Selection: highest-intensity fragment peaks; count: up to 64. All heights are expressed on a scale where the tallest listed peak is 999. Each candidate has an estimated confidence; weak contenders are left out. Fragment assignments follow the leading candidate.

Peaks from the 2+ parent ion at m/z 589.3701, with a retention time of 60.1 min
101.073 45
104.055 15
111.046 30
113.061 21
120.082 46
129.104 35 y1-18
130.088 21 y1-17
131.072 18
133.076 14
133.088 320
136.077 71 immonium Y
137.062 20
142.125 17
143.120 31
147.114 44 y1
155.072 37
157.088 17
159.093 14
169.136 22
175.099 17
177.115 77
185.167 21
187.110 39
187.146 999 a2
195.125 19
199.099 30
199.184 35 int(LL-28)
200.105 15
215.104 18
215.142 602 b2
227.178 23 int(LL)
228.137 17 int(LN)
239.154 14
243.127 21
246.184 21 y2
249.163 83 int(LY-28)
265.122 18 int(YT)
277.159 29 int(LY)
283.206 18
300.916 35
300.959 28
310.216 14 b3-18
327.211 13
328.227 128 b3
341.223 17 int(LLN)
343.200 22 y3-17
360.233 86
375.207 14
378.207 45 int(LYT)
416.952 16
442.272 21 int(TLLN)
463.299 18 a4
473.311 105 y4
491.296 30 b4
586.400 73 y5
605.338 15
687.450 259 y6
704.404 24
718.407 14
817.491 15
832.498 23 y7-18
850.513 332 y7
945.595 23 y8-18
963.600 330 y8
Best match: TLLYTLLNVK, probability 99%
Bonds covered: 7 of 9

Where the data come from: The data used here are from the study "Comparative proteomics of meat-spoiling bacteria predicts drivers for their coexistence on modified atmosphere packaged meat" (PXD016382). Sample conditions: material: bacterial cells; medium: meat simulation medium; time: exponential growth phase. Protein cleavage by trypsin. The measurements used Q Exactive HF-X as the mass spectrometer and HCD for fragmentation.